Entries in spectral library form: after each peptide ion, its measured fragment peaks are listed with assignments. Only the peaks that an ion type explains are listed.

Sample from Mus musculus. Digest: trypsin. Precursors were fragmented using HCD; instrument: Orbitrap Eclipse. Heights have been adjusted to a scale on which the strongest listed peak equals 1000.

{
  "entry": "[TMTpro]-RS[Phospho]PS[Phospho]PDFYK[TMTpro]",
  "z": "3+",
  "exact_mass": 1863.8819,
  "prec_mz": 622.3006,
  "mz_values": [265.672, 305.214, 314.660, 397.697, 451.320, 503.737, 530.337, 589.642, 614.383, 761.450, 973.530],
  "intensity_values": [272, 386, 255, 1000, 626, 251, 334, 250, 274, 257, 493],
  "annotation": ["b2-H3PO4(2+)", "tag ion", "b2(2+)", "b4-H3PO4(2+)", "y1", "b6-H3PO4(2+)", "b2-H3PO4", "precursor-H3PO4(3+)", "y2", "y3", "y5"]
}
Conf.: 99%

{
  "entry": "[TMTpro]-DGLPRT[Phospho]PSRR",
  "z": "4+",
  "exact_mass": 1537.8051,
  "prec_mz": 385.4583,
  "mz_values": [112.087, 175.119, 249.643, 254.161, 258.156, 305.215, 401.226, 420.242, 426.252, 463.773, 477.263, 498.279, 511.304, 515.305, 562.352, 590.347],
  "intensity_values": [126, 843, 140, 157, 773, 136, 255, 719, 343, 160, 1000, 112, 162, 98, 124, 145],
  "annotation": ["imm R-NH3", "y1", "y4-NH3(2+)", "int. PR", "y4(2+)", "tag ion", "y3-NH3", "b1", "y7-H3PO4(2+)", "b6-H3PO4(2+)", "b2", "y4-NH3", "y9-H3PO4(2+)", "y4", "a3", "b3"]
}
Conf.: 99%

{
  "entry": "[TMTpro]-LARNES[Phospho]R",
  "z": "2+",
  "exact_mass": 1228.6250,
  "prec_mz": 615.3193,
  "mz_values": [175.119, 244.140, 418.299, 444.765, 479.276, 487.226, 566.331, 860.527, 888.522, 957.543],
  "intensity_values": [23, 31, 17, 18, 14, 10, 1000, 23, 30, 16],
  "annotation": ["y1", "y2-H3PO4", "b1", "b5(2+)", "b6-H3PO4(2+)", "y4-H3PO4", "precursor-H3PO4(2+)", "a5", "b5", "b6-H3PO4"]
}
Conf.: 99%

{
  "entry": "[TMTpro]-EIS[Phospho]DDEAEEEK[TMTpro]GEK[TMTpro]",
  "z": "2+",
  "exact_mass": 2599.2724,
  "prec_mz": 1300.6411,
  "mz_values": [305.214, 406.262, 434.257, 451.320, 519.346, 547.341, 580.362, 616.362, 619.373, 637.384, 731.389, 846.416, 886.463, 975.458, 1046.496, 1069.685, 1175.538, 1180.718, 1198.726, 1251.654, 1304.581, 1327.770, 1433.621, 1456.813, 1527.850, 1656.893, 1771.914],
  "intensity_values": [612, 232, 923, 484, 105, 254, 109, 211, 62, 395, 352, 430, 64, 235, 150, 333, 174, 66, 187, 1000, 146, 135, 136, 98, 133, 111, 94],
  "annotation": ["tag ion", "a1", "b1", "y1", "a2", "b2", "y2", "b3-H3PO4", "y3-H2O", "y3", "b4-H3PO4", "b5-H3PO4", "y10(2+)", "b6-H3PO4", "b7-H3PO4", "y4", "b8-H3PO4", "y5-H2O", "y5", "precursor-H3PO4(2+)", "b9-H3PO4", "y6", "b10-H3PO4", "y7", "y8", "y9", "y10"]
}
Conf.: 99%